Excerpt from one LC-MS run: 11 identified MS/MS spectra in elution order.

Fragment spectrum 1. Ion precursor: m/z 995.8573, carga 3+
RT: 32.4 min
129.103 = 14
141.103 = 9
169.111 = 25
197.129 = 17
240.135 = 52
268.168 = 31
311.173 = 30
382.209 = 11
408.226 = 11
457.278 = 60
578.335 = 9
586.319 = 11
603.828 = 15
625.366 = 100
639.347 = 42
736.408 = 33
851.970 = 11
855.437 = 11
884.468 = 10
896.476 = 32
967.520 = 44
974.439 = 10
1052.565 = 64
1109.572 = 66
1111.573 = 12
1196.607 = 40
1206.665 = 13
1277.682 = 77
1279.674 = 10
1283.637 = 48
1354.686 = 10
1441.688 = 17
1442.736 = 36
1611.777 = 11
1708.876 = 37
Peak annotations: 457.28 [y5]; 625.37 [y7 +PA]; 884.47 [y9 +MQ]; 1052.57 [y11 +PA]; 1109.57 [y12 +G]; 1196.61 [y13 +S]; 1283.64 [y14 +S]; 1354.69 [y15 +A]; 1441.69 [y16 +S]; 1708.88 [y19 +PVA]; 586.32 [b5]; 896.48 [b9]; 967.52 [b10 +A]; 1206.67 [b13 +PAA]; 603.83 [b13 2+]; 1277.68 [b14 +A]; 639.35 [b14 2+]; 851.97 [b19 2+]; 129.10 [y1-H2O]; 240.14 [b2-H2O]; 736.41 [b7-H2O]; 197.13 [internal PV]; 268.17 [internal APV]; 311.17 [internal PAAA]; 382.21 [internal PAAAA]; 408.23 [internal PAAAP]
Ranking: {"KEEAKPAAAAPAAAPVASASSGPAMQPAPAAAK": "90%"}
Mods: none; Precursor error: +3.7 ppm; Matched intensity: 87%

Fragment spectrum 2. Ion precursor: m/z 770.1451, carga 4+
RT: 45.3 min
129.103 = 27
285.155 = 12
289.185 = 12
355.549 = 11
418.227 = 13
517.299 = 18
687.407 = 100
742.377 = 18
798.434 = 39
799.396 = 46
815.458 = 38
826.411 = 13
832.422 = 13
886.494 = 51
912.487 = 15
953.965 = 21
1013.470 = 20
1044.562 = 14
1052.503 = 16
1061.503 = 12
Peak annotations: 289.19 [y3 +AAK]; 418.23 [y4 +E]; 517.30 [y5 +V]; 687.41 [y7 +GI]; 815.46 [y8 +Q]; 886.49 [y9 +A]; 1044.56 [y11 +SA]; 826.41 [y16 2+]; 742.38 [b8]; 799.40 [b9 +G]; 912.49 [b10 +I]; 129.10 [y1-H2O]; 798.43 [y8-NH3]; 1052.50 [b21-NH3 2+]; 285.16 [internal GIN]
Ranking: {"AKAEAEAAGINAETVHVENQSAAQGIVEAAK": "90%"}
Mods: none; Precursor error: +2.8 ppm; Matched intensity: 85%

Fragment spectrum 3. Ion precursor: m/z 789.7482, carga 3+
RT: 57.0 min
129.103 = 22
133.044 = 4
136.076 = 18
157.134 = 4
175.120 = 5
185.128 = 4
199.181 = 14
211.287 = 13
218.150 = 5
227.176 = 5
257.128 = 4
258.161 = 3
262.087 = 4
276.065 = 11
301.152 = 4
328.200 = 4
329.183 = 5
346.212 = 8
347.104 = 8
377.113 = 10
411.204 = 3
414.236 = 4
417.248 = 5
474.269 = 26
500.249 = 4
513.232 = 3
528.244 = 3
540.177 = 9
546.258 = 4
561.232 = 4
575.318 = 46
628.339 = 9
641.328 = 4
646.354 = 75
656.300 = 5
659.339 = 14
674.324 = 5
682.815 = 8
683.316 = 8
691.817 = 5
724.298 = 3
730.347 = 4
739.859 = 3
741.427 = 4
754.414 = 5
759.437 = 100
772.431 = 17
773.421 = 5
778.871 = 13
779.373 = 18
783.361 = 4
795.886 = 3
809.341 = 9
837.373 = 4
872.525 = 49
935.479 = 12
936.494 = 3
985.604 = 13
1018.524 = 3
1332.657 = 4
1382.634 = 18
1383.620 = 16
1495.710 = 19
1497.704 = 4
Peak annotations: 218.15 [y2 +AK]; 346.21 [y3 +Q]; 417.25 [y4 +A]; 474.27 [y5 +G]; 575.32 [y6 +T]; 646.35 [y7 +A]; 759.44 [y8 +I]; 872.53 [y9 +I]; 985.60 [y10 +L]; 414.24 [b4]; 659.34 [b7 +SGT]; 772.43 [b8 +I]; 935.48 [b9 +Y]; 656.30 [b12 2+ +TC[Carbamidomethyl]D]; 1382.63 [b13 +A]; 691.82 [b13 2+]; 1495.71 [b14 +L]; 129.10 [y1-H2O]; 328.20 [y3-H2O]; 329.18 [y3-NH3]; 628.34 [y7-H2O]; 741.43 [y8-H2O]; 641.33 [b7-H2O]; 754.41 [b8-H2O]; 1018.52 [b10-H2O]; 682.82 [b13-H2O 2+]; 157.13 [internal AL-CO]; 185.13 [internal AL]; 199.18 [internal LI-CO]; 227.18 [internal LI]; 262.09 [internal TC[Carbamidomethyl]]; 276.07 [internal C[Carbamidomethyl]D]; 301.15 [internal KGD]; 347.10 [internal C[Carbamidomethyl]DA]; 377.11 [internal TC[Carbamidomethyl]D]; 540.18 [internal YTC[Carbamidomethyl]D]; 133.04 [imm(C(cam))]; 136.08 [imm(Y)]; 683.32 [b13-H2O 2+ isotope]
Ranking: {"LKGDSGTIYTC[Carbamidomethyl]DALIIATGAQAK": "99%"}
Mods: carbamidomethylation on C11; Precursor error: +3.2 ppm; Matched intensity: 80%

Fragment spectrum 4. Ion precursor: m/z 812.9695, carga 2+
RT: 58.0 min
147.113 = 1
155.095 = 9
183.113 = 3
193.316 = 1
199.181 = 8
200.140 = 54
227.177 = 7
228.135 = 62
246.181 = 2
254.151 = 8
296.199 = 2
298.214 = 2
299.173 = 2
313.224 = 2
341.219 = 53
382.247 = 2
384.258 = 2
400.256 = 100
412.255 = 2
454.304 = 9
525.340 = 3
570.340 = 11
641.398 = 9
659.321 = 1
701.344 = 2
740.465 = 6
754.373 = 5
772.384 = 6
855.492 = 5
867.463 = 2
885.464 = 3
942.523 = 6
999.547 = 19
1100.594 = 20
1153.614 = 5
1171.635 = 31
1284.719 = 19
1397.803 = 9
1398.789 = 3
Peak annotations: 147.11 [y1 +K]; 246.18 [y2 +V]; 400.26 [y4 +PG]; 641.40 [y7 +AGI]; 740.47 [y8 +V]; 855.49 [y9 +D]; 942.52 [y10 +S]; 999.55 [y11 +G]; 1100.59 [y12 +T]; 1171.64 [y13 +A]; 1284.72 [y14 +I]; 1397.80 [y15 +I]; 228.14 [b2 +NI]; 341.22 [b3 +I]; 454.30 [b4 +I]; 525.34 [b5 +A]; 885.46 [b9]; 382.25 [y4-H2O]; 1153.61 [y13-H2O]; 867.46 [b9-H2O]; 200.14 [a2]; 313.22 [a3]; 199.18 [internal II-CO]; 227.18 [internal II]; 254.15 [internal PGV]; 298.21 [internal IIA]
Ranking: {"NIIIATGSDVAGIPGVK": "99%"}
Mods: none; Precursor error: +3.0 ppm; Matched intensity: 90%

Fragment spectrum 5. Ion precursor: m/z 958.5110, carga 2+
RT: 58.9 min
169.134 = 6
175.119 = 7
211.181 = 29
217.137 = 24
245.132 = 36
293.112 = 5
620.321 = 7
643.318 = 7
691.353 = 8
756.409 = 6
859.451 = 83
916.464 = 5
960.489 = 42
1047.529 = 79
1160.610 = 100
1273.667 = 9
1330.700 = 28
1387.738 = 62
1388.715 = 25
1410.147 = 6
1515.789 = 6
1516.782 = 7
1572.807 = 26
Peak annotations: 175.12 [y1 +R]; 620.32 [y5]; 691.35 [y6 +A]; 859.45 [y8 +PA]; 960.49 [y9 +T]; 1047.53 [y10 +S]; 1160.61 [y11 +L]; 1330.70 [y13 +GI]; 1387.74 [y14 +G]; 1515.79 [y15 +Q]; 1572.81 [y16 +G]; 245.13 [b2 +IM]; 643.32 [b7]; 756.41 [b8 +I]; 217.14 [a2]; 1516.78 [y15 isotope]
Ranking: {"IMVGQGGILSTPAASNMIR": "99%"}
Mods: none; Precursor error: +2.9 ppm; Matched intensity: 86%

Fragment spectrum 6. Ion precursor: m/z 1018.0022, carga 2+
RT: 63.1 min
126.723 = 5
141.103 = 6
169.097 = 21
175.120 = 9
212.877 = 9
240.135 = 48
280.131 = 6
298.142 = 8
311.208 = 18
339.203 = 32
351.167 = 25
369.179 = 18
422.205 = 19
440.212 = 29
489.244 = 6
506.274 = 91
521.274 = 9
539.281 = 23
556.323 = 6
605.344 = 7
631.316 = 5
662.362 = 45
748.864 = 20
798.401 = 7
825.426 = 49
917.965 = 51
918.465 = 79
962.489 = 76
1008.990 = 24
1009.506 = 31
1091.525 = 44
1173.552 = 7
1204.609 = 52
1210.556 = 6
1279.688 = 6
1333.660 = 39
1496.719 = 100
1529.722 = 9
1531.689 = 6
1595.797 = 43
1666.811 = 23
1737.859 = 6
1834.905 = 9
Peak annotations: 175.12 [y1 +R]; 506.27 [y4 +PFS]; 605.34 [y5 +V]; 662.36 [y6 +G]; 825.43 [y7 +Y]; 962.49 [y8 +H]; 1091.53 [y9 +E]; 1204.61 [y10 +L]; 1333.66 [y11 +E]; 1496.72 [y12 +Y]; 748.86 [y12 2+]; 1595.80 [y13 +V]; 798.40 [y13 2+]; 1666.81 [y14 +A]; 1737.86 [y15 +A]; 1834.91 [y16 +P]; 917.97 [y16 2+]; 298.14 [b3 +EAP]; 369.18 [b4 +A]; 440.21 [b5 +A]; 539.28 [b6 +V]; 1210.56 [b11]; 1529.72 [b14 +YGV]; 489.24 [y4-NH3]; 280.13 [b3-H2O]; 351.17 [b4-H2O]; 422.21 [b5-H2O]; 521.27 [b6-H2O]; 1008.99 [p-H2O 2+]; 1009.51 [p-NH3 2+]; 141.10 [internal AP-CO]; 169.10 [internal AP]; 240.14 [internal APA]; 339.20 [internal PAAV]; 918.47 [y16 2+ isotope]
Ranking: {"EAPAAVYELEHYGVPFSR": "99%"}
Mods: none; Precursor error: +2.5 ppm; Matched intensity: 95%

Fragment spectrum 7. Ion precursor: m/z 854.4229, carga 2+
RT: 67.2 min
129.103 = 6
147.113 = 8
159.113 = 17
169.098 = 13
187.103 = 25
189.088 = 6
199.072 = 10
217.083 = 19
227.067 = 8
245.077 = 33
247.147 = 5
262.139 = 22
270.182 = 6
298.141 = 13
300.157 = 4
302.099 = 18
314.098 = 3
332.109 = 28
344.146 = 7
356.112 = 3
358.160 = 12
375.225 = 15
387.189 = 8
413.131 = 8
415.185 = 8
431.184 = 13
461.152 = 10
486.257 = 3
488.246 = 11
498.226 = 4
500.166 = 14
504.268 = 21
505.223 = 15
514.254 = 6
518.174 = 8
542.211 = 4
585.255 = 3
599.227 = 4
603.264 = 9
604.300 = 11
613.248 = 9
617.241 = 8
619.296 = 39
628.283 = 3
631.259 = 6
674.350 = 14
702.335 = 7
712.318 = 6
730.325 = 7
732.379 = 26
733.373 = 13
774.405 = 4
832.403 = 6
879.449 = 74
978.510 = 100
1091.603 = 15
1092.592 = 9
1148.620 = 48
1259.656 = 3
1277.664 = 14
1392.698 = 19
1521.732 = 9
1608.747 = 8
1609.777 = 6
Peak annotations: 147.11 [y1 +K]; 262.14 [y2 +D]; 375.23 [y3 +I]; 504.27 [y4 +E]; 619.30 [y5 +D]; 732.38 [y6 +I]; 879.45 [y7 +F]; 978.51 [y8 +V]; 1091.60 [y9 +I]; 1148.62 [y10 +G]; 1277.66 [y11 +E]; 1392.70 [y12 +D]; 1521.73 [y13 +E]; 1608.75 [y14 +S]; 431.18 [b4]; 617.24 [b6 +EG]; 730.33 [b7 +I]; 129.10 [y1-H2O]; 486.26 [y4-H2O]; 1259.66 [y11-H2O]; 169.10 [b2-H2O]; 298.14 [b3-H2O]; 542.21 [b5-H2O]; 599.23 [b6-H2O]; 712.32 [b7-H2O]; 159.11 [a2]; 702.34 [a7]; 189.09 [internal SE-CO]; 199.07 [internal SE-H2O]; 217.08 [internal SE]; 227.07 [internal ED-H2O]; 245.08 [internal ED]; 247.15 [internal VF]; 270.18 [internal GIV]; 300.16 [internal EGI]; 302.10 [internal DEG]; 314.10 [internal SED-H2O]; 332.11 [internal SED]; 358.16 [internal IDE]; 415.19 [internal DEGI]; 461.15 [internal SEDE]
Ranking: {"VSEDEGIVFIDEIDK": "99%"}
Mods: none; Precursor error: +3.6 ppm; Matched intensity: 77%

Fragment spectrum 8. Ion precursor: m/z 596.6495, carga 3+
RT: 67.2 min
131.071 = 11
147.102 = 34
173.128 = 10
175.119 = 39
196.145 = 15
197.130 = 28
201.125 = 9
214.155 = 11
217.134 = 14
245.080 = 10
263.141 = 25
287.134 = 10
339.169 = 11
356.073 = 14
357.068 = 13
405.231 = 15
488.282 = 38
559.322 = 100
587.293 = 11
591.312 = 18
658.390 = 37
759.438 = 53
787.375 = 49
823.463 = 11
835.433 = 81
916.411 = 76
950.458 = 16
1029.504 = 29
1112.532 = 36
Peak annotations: 175.12 [y1 +R]; 488.28 [y4 +AIE]; 559.32 [y5 +A]; 658.39 [y6 +V]; 759.44 [y7 +T]; 787.38 [b6]; 916.41 [b7 +E]; 1029.50 [b8 +L]; 287.13 [y2-NH3]; 1112.53 [b9-H2O]; 173.13 [internal TV-CO]; 201.13 [internal TV]
Ranking: {"DRWTLDELTVAAIER": "99%"}
Mods: none; Precursor error: +3.0 ppm; Matched intensity: 59%

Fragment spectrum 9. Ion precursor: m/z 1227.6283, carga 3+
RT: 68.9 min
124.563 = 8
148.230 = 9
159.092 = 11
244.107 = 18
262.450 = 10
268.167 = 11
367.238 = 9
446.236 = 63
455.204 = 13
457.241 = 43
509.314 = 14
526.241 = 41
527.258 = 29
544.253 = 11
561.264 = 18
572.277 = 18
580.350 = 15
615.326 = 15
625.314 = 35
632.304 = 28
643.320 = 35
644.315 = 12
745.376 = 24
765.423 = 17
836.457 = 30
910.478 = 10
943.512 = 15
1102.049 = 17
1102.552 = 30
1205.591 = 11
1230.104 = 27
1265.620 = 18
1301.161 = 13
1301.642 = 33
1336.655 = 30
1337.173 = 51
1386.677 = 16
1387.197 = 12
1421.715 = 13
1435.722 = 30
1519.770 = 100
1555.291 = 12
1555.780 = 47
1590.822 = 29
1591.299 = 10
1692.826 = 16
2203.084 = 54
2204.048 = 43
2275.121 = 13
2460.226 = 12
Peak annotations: 446.24 [y5]; 561.26 [y6 +D]; 632.30 [y7 +A]; 745.38 [y8 +L]; 943.51 [y10 +VV]; 1435.72 [y14]; 1692.83 [y16 +EK]; 2203.08 [y22]; 1102.05 [y22 2+]; 1230.10 [y26 2+]; 1265.62 [y27 2+ +A]; 1301.16 [y28 2+ +A]; 1336.66 [y29 2+ +A]; 1421.72 [y31 2+ +AV]; 1519.77 [y33 2+ +PV]; 1555.29 [y34 2+ +A]; 1590.82 [y35 2+ +A]; 244.11 [b2 +WG]; 572.28 [b6]; 643.32 [b7 +A]; 910.48 [b10 +PVA]; 625.31 [b7-H2O]; 615.33 [a7]; 268.17 [internal APV]; 159.09 [imm(W)]; 1102.55 [y22 2+ isotope]
Ranking: {"WGVSAAAPVAVAAAGGAAPAAAAEEKTEFDVVLADGGANK": "90%"}
Mods: none; Precursor error: +4.0 ppm; Matched intensity: 58%

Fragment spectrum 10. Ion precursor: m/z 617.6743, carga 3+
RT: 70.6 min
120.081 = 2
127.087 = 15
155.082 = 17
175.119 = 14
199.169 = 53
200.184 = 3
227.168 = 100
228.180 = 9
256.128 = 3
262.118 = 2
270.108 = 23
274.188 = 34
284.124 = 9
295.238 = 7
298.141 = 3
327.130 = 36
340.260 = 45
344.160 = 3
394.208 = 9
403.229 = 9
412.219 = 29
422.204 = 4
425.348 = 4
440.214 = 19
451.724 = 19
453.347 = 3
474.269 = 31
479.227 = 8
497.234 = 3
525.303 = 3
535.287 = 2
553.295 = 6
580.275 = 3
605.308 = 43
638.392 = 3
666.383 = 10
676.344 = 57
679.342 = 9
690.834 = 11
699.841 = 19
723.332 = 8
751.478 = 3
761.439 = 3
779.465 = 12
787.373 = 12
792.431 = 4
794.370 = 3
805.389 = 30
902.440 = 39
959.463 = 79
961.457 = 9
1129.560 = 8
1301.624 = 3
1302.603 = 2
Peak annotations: 175.12 [y1 +R]; 274.19 [y2 +V]; 403.23 [y3 +E]; 474.27 [y4 +A]; 605.31 [y5 +M]; 676.34 [y6 +A]; 805.39 [y7 +E]; 902.44 [y8 +P]; 451.72 [y8 2+]; 959.46 [y9 +G]; 1129.56 [y11 +GI]; 1301.62 [y13 +GD]; 699.84 [y14 2+ +P]; 340.26 [b3 +LLL]; 453.35 [b4 +L]; 779.47 [b8]; 787.37 [y7-H2O]; 690.83 [y14-H2O 2+]; 425.35 [a4]; 127.09 [internal PG-CO]; 155.08 [internal PG]; 270.11 [internal PGD]; 284.12 [internal GPE]; 298.14 [internal PEA]; 327.13 [internal PGDG]; 440.21 [internal PGDGI]; 497.23 [internal PGDGIG]
Ranking: {"LLLLPGDGIGPEAMAEVR": "99%"}
Mods: none; Precursor error: +2.1 ppm; Matched intensity: 66%

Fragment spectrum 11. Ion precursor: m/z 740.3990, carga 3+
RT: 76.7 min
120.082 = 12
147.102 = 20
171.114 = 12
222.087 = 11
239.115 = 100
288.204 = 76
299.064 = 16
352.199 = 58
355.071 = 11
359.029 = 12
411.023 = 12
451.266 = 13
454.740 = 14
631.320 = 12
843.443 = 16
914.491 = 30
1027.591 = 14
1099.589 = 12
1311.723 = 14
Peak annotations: 288.20 [y2 +IR]; 843.44 [y7]; 914.49 [y8 +A]; 1311.72 [y13]; 239.12 [b2 +TH]; 352.20 [b3 +L]; 451.27 [b4 +V]; 454.74 [b9 2+]; 120.08 [imm(F)]
Ranking: {"THLVSPAMAAAAAIAGHFVDIR": "90%"}
Mods: none; Precursor error: +3.2 ppm; Matched intensity: 72%

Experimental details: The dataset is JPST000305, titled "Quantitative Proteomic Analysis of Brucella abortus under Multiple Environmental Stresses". Material from Brucella abortus was analysed. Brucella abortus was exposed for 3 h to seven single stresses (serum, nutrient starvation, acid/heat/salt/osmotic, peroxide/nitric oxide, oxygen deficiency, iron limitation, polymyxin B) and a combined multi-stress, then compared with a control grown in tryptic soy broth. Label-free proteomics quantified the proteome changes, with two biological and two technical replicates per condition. The sample: strain: 104-M; material: cells. The digestion used trypsin. The mass spectrometer was Q Exactive.